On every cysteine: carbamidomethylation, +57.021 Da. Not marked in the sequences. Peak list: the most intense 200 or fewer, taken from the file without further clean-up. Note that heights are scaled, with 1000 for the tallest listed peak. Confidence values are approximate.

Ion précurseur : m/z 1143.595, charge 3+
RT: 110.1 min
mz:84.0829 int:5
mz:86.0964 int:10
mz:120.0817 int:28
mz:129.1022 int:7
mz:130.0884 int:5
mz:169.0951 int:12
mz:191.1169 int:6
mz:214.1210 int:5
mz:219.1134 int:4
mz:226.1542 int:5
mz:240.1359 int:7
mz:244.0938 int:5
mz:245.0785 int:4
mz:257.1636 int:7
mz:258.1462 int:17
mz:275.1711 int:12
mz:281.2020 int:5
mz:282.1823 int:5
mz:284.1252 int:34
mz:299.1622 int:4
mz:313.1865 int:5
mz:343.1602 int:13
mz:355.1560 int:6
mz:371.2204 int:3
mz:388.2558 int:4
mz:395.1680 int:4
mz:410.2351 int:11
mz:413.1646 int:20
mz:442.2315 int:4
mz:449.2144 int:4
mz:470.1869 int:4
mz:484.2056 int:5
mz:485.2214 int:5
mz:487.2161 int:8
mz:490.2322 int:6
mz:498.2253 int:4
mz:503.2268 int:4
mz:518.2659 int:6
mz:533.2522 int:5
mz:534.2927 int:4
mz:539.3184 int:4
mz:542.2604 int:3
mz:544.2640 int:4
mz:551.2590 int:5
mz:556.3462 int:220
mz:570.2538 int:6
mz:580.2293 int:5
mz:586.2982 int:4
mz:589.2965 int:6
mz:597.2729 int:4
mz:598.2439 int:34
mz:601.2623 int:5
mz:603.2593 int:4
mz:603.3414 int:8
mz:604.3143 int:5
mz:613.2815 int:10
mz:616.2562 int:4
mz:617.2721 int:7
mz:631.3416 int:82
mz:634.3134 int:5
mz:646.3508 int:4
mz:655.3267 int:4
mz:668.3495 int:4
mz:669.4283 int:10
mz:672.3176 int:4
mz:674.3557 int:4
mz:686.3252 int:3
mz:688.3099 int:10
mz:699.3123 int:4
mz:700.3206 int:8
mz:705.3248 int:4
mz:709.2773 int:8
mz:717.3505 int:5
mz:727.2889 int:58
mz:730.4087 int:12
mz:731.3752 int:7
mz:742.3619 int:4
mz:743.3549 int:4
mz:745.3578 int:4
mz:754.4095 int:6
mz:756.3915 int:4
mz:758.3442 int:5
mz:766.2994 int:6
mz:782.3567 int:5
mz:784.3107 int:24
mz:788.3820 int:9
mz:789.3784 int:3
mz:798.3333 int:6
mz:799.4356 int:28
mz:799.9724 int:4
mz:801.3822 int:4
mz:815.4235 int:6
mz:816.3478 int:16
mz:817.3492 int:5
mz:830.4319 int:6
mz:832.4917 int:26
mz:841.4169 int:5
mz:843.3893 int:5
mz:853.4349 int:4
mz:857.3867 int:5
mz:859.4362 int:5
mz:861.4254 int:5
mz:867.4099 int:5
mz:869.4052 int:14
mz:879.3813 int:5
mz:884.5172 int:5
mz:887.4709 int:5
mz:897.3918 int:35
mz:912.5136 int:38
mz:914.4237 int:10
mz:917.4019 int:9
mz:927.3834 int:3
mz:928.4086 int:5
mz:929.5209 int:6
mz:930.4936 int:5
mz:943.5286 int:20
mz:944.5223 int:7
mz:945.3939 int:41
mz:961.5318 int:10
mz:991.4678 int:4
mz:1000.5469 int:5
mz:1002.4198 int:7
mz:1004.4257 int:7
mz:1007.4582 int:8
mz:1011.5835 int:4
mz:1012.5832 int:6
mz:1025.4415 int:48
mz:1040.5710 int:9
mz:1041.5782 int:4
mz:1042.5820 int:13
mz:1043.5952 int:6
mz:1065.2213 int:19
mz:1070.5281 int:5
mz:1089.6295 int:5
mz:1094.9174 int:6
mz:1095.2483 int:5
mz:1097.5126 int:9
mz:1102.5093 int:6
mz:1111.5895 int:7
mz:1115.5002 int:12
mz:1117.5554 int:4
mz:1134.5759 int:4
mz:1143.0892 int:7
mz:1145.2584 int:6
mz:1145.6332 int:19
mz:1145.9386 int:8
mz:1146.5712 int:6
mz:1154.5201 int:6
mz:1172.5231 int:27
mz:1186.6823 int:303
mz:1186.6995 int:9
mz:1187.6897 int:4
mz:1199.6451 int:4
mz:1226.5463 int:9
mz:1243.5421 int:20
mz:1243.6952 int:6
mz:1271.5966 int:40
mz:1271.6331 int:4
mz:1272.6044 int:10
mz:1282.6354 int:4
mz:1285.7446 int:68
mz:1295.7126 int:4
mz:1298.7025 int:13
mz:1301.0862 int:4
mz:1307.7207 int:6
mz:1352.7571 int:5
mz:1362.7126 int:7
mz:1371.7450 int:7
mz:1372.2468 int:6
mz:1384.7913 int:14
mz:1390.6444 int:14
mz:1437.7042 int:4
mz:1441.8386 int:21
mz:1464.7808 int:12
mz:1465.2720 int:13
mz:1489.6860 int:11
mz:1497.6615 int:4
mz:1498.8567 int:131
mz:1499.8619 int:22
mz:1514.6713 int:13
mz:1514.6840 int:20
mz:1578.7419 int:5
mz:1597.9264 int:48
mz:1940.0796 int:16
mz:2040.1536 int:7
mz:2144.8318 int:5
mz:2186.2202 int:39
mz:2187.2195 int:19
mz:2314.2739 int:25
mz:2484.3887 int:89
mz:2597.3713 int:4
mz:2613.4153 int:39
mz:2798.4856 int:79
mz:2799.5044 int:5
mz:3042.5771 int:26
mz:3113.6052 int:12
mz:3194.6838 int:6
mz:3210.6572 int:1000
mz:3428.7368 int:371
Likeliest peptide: FAPADEGQEGLQFVNEVVGGVVPKEYIPAIQK, very strong, 99%
PTMs: none; Chemical formula: C157H242N38O48; Calculated mass: 3427.7664 Da; Matched intensity: 65%; Backbone bonds with an ion: 22 of 31; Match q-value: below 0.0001; Protein match: Elongation factor G (fusA, C3K2X9); Protein positions: 522-553; Precursor neutral mass: 3427.763 Da
Annotation: 86.10 -> Imm-L/I; 120.08 -> Imm-F; 129.10 -> y1-H2O; 130.09 -> y1-NH3; 169.10 -> int(AP); 191.12 -> a2; 219.11 -> b2; 226.15 -> int(PK); 240.14 -> int(APA); 244.09 -> int(NE); 245.08 -> int(DE); 258.15 -> y2-NH3; 275.17 -> y2; 282.18 -> int(IPA); 284.13 -> int(PAD); 313.19 -> int(AIQ); 343.16 -> int(VNE); 388.26 -> y3; 413.16 -> int(PADE); 442.23 -> int(VNEV); 470.19 -> int(PADEG); 490.23 -> int(FVNE); 534.29 -> int(KEYI); 539.32 -> y5-NH3; 556.35 -> y5; 598.24 -> int(PADEGQ); 631.34 -> int(PKEYI); 669.43 -> y6; 798.33 -> b8-H2O; 816.35 -> b8; 817.35 -> b8 13C; 832.49 -> y7; 917.40 -> a9; 927.38 -> b9-H2O; 943.53 -> y8-H2O; 945.39 -> b9; 961.53 -> y8; 1002.42 -> b10; 1089.63 -> y9; 1115.50 -> b11; 1186.68 -> y10; 1187.69 -> y10 13C; 1243.54 -> b12; 1285.74 -> y11; 1298.70 -> y24-NH3 2+; 1441.84 -> y13; 1489.69 -> b14; 1498.86 -> y14; 1499.86 -> y14 13C; 1597.93 -> y15; 1940.08 -> y18; 2186.22 -> y20; 2187.22 -> y20 13C; 2314.27 -> y21; 2484.39 -> y23; 2613.42 -> y24; 2798.49 -> y26; 2799.50 -> y26 13C; 3042.58 -> y28; 3113.61 -> y29; 3210.66 -> y30

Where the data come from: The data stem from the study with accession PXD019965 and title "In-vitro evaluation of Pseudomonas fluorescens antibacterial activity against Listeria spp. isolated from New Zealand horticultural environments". Species of origin: Pseudomonas fluorescens. Sample conditions: material: cells; medium: BHI broth; time: 24 h growth; extract: whole-cell lysate, tryptic digest. enzyme=trypsin. Instrument | TripleTOF 6600.